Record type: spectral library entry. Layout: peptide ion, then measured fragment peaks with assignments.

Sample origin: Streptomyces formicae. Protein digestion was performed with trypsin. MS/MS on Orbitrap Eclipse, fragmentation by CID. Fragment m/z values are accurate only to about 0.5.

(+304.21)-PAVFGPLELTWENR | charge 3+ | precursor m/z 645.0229
(289.11 : 16) "y2"
(340.18 : 12)
(388.73 : 10)
(418.21 : 37) "y3"
(419.37 : 10) "y3 isotope"
(437.16 : 13)
(451.30 : 16)
(473.27 : 10) "b2"
(493.81 : 25) "b7 2+"
(494.33 : 15)
(498.37 : 23)
(511.21 : 20)
(524.33 : 49)
(532.36 : 19)
(544.33 : 13)
(546.80 : 16)
(558.33 : 62) "b8 2+"
(558.96 : 66)
(570.69 : 15)
(571.22 : 13)
(572.37 : 48) "b3"
(573.11 : 12)
(573.66 : 16)
(579.35 : 37) "y9 2+"
(579.92 : 16)
(587.88 : 56)
(595.85 : 20)
(596.28 : 15)
(596.71 : 20)
(597.31 : 10)
(599.27 : 12)
(601.42 : 15)
(604.31 : 63) "y4"
(605.32 : 69)
(608.78 : 100)
(609.97 : 13)
(610.41 : 12)
(614.83 : 31) "b9 2+"
(615.51 : 65)
(617.44 : 19)
(624.75 : 13)
(627.34 : 51)
(628.30 : 28)
(631.40 : 12)
(633.77 : 18)
(636.32 : 13)
(665.42 : 41) "b10 2+"
(666.05 : 57)
(675.48 : 11)
(705.31 : 42) "y5"
(706.42 : 21) "y5 isotope"
(719.52 : 29) "b4"
(720.45 : 11) "b4 isotope"
(749.37 : 29)
(749.89 : 32)
(750.40 : 11)
(776.46 : 50) "b5"
(777.45 : 34)
(818.43 : 23) "y6"
(819.40 : 14) "y6 isotope"
(823.03 : 10)
(823.43 : 13) "b12 2+"
(889.44 : 9)
(947.47 : 14) "y7"
P(correct): 0.99